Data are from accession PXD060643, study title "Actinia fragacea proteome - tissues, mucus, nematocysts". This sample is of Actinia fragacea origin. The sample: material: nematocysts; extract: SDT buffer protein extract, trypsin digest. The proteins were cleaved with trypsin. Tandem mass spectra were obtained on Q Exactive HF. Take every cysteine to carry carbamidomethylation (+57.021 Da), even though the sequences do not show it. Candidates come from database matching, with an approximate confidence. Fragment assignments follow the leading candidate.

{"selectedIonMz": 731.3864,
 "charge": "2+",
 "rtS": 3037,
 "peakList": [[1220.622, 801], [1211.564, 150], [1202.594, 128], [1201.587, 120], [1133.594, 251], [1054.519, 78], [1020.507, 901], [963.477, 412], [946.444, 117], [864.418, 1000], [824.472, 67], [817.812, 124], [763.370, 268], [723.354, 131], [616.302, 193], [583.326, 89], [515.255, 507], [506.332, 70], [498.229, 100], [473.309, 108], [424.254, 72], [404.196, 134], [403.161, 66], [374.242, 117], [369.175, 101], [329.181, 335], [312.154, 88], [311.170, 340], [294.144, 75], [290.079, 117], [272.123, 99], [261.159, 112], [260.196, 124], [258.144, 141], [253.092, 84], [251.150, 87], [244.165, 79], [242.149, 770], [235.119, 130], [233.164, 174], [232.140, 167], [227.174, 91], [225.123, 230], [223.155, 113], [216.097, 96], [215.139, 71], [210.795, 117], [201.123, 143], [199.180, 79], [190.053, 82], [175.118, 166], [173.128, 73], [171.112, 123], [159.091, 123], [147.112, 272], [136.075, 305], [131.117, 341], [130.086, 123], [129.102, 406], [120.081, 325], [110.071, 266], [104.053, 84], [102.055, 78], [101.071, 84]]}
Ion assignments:
mz,ion
175.12,y1
232.14,y2
515.26,y5
616.30,y6
763.37,y7
864.42,y8
963.48,y9
1020.51,y10
1133.59,y11
1220.62,y12
242.15,b2
329.18,b3
498.23,y5-NH3
225.12,b2-NH3
311.17,b3-H2O
312.15,b3-NH3
424.25,b4-H2O
171.11,internal LG
173.13,internal SL-CO
201.12,internal SL
216.10,internal QS
258.14,internal SLG
101.07,immonium Q
102.06,immonium E
120.08,immonium F
Peptide call: LQSLGVTFTPGEGR (high, 99%)
Modifications: none
Formula: C64H104N18O21
Theoretical neutral mass: 1460.7623 Da
Intensity explained: 60%
Backbone bonds with an ion: 10 of 13
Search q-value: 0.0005
Source protein: Ammonium transporter Rh type B-like (LOC116288864, A0A6P8HG80)
Residues: 392-405
Measured neutral mass: 1460.758 Da
Order not fixed by the main ion series: L1-Q2, P10-E12